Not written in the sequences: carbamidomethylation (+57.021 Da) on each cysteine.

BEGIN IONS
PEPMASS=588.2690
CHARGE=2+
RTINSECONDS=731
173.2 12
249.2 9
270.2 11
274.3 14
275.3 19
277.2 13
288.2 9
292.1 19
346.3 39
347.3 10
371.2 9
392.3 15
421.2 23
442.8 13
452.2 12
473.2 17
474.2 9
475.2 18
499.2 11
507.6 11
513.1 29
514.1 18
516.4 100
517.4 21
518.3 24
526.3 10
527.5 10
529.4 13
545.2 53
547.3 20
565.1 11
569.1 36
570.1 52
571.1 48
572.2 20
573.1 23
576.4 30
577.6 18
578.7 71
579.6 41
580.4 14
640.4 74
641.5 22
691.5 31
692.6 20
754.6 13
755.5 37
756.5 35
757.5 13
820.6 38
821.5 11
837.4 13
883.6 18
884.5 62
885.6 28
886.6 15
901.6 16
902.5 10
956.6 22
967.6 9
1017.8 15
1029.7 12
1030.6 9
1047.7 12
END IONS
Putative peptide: SGFEDM(+15.99)FAKK
Assignment confidence: 99%
Modified residues: oxidation on M6 | Chemical formula: C52H78N12O17S | Matched intensity: 35% | Bond coverage: 7 of 9 | Stretches of unproven order: M6-F7
Fragment matches: b3-H2O (274.3), y2 (275.3), b3 (292.1), y3 (346.3), b4 (421.2), y7^2+ (442.8), y8^2+ (516.4), b5-H2O (518.3), y9^2+ (545.2), y5 (640.4), y5 M+1 (641.5), y6 (755.5), y7 (884.5), y7 M+1 (885.6)

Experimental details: Organism(s): Homo sapiens. Sample details: strain: HEK293T; material: cells; pre-treatment: okadaic acid 200 nM, 3 h; extract: immunoprecipitate, SDS-PAGE gel band, in-gel trypsin digest. Digestion of the proteins employed trypsin. The instrument was LTQ Orbitrap Elite. Low-resolution MS/MS; allow 0.5 m/z on fragment masses.